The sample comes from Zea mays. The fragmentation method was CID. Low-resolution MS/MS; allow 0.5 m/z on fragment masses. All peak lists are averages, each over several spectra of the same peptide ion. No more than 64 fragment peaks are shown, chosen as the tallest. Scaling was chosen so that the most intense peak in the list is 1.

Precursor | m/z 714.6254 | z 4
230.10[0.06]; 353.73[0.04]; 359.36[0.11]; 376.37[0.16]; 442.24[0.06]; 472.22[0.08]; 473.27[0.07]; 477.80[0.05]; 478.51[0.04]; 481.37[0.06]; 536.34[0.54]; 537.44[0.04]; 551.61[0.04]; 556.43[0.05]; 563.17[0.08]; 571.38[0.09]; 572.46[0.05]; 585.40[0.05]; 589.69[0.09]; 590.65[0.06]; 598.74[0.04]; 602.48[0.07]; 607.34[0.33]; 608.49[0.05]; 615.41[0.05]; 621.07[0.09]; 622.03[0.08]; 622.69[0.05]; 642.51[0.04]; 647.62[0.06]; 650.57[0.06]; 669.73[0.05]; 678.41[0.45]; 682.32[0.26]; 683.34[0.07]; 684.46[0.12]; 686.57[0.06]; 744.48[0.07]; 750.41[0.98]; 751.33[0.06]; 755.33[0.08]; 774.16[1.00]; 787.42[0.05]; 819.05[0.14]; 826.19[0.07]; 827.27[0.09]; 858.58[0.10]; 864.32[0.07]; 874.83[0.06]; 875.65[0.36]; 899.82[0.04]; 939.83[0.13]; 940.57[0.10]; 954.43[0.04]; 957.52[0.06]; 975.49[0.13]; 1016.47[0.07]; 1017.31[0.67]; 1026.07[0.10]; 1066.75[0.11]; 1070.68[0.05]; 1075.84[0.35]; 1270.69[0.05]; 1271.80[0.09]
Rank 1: (tmt)-VNLPNGDMVGHTGDIEATVVAC(cam)K(tmt)
ID confidence: 0.99
Close rivals: n/a
Calculated mass: 2854.4723 Da
Matched intensity: 51%
Protein match: 2,3-bisphosphoglycerate-independent phosphoglycerate mutase (P30792)
Protein positions: 424-446
Assignments: y4++ 353.73; y1-NH3 359.36; y1 376.37; y2 536.34; y2 M+1 537.44; b3 556.43; y3 607.34; y3 M+1 608.49; y17+++ 678.41; b11++ 682.32; b5-NH3 750.41; b5-NH3 M+1 751.33; y5-H2O 787.42; b14++ 819.05; b15++ 875.65; b16++ or b7 939.83; b17++ 975.49; y17++ 1016.47; b18++ 1026.07; b19-H2O++ 1066.75; b8 1070.68; b19++ 1075.84